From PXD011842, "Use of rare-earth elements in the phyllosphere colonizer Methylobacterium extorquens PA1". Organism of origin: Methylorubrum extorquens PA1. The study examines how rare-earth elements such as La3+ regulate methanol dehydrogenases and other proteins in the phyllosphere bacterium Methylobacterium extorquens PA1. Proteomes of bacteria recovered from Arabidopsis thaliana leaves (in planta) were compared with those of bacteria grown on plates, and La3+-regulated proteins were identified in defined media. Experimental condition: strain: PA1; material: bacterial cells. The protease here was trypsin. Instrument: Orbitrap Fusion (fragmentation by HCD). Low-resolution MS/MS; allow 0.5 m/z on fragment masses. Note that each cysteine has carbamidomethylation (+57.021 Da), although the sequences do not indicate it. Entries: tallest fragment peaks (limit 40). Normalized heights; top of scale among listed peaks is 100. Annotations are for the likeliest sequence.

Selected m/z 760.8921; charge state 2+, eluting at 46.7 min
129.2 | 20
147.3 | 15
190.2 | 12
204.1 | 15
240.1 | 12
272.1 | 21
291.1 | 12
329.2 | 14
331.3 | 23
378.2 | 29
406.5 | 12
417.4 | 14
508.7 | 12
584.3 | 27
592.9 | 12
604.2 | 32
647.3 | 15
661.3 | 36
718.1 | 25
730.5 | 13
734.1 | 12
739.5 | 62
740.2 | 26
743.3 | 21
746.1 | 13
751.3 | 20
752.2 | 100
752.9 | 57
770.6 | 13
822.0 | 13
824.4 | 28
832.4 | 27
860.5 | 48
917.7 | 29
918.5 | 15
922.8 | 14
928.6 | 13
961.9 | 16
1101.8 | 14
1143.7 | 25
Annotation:
147.3: y1 +K
204.1: y2 +G
291.1: y3 +S
378.2: y4 +S
604.2: y6 +PE
661.3: y7 +G
331.3: y7(2+)
824.4: y8 +Y
584.3: b5
860.5: b7 +IY
1143.7: b10 +GPE
129.2: y1-H2O
240.1: b2-NH3
752.2: precursor-H2O(2+)
First choice: [+43.0058]-GRVVEIYGPESSGK [0.45]
Measured neutral mass: 1519.770 Da